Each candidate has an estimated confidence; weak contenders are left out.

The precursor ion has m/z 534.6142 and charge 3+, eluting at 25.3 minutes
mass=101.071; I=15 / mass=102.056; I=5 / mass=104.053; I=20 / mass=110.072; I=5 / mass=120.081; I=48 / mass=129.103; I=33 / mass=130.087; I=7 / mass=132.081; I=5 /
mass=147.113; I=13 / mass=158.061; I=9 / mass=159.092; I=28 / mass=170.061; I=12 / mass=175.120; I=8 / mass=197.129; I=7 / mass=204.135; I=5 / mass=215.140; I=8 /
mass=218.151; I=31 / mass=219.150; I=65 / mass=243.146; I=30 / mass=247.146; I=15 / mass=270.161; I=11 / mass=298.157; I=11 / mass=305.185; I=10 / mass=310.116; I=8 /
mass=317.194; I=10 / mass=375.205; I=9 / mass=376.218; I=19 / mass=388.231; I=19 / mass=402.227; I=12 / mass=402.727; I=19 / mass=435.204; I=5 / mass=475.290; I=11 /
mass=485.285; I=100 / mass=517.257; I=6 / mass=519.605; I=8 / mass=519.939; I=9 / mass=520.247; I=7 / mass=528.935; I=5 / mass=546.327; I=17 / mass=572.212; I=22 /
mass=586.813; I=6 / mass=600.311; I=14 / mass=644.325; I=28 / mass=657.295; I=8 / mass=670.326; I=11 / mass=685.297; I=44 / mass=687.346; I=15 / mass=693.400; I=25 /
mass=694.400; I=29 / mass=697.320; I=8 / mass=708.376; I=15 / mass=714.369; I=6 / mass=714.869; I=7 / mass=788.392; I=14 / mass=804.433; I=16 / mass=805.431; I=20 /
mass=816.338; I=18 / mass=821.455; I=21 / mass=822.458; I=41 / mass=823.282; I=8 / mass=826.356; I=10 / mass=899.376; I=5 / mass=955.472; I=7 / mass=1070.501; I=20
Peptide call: WKDYFIRPYDAK
Confidence in the match: confident
Could also be: n/a
Chemical formula: C78H108N18O19 | Monoisotopic mass: 1600.8038 Da | Error: +10.6 ppm | Explained intensity: 22% | Cleavages seen: 6 of 11 | Protein: Phenylalanine--tRNA ligase alpha subunit (pheS, Q6LX56) | Location: 211-222 | Taxon: Methanococcus maripaludis
Explained peaks: y1 147.113, y2 218.151, y6^2+ 375.205, y9^2+ 586.813, y10^2+ 644.325, y11^2+ 708.376, y1-18 129.103, y1-17 130.087, b2-17 298.157, p-17^3+ 528.935, immonium F 120.081, immonium W 159.092
Looks chimeric with: DGHFDLMTSDPAAAR, charge 3, m/z 535.25; its peaks: y1 175.120, b3 310.116, y3 317.194, y4 388.231, y5 485.285, b5 572.212, y6 600.311, b6 685.297, y7 687.346, y8 788.392, b7 816.338

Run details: The study covers Nitratidesulfovibrio vulgaris str. Hildenborough and Methanococcus maripaludis S2. The sample: material: whole cells; medium: CCMA medium, anaerobic, 37 °C; time: stationary phase. Protease: trypsin. For these measurements the instrument was Orbitrap Exploris 480 and fragmentation was done by HCD.